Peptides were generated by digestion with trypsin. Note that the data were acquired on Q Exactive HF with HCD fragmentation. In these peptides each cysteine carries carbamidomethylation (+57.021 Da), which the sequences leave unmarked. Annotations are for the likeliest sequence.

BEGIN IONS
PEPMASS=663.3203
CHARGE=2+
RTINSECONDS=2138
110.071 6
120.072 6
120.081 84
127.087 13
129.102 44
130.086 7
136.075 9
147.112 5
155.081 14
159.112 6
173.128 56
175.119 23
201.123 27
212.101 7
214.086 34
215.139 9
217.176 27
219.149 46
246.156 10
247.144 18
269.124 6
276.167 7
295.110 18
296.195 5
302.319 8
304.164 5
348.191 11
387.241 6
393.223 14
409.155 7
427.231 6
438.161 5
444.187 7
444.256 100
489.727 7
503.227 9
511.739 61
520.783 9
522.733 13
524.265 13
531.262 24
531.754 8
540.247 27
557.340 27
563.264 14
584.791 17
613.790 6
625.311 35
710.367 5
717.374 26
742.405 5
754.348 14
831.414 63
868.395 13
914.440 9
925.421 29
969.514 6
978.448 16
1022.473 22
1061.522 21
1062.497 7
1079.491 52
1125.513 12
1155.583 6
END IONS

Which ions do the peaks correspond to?
y1 +R = 175.12; y2 +A = 246.16; y3 +F = 393.22; y4 +M = 524.27; y5 +T = 625.31; y6 +E = 754.35; y7 +N = 868.40; y8 +G = 925.42; y9 +P = 1022.47; y9(2+) = 511.74; y10 +G = 1079.49; y10(2+) = 540.25; y11(2+) +F = 613.79; b2 +VF = 247.14; b3 +G = 304.16; y9-NH3(2+) = 503.23; a2 = 219.15; a3 = 276.17; internal-GPG = 212.10; internal-PGN = 269.12; immonium F = 120.08

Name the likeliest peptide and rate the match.
1. VFGPGNETMFAR (near certain)
Probable co-eluting peptide: SIFM[Oxidation]NCLPATR [z=2] - b2 = 201.12; b3 = 348.19; y4 = 444.26; y5 = 557.34; y6 = 717.37; y7 = 831.41; y8 = 978.45; y9 = 1125.51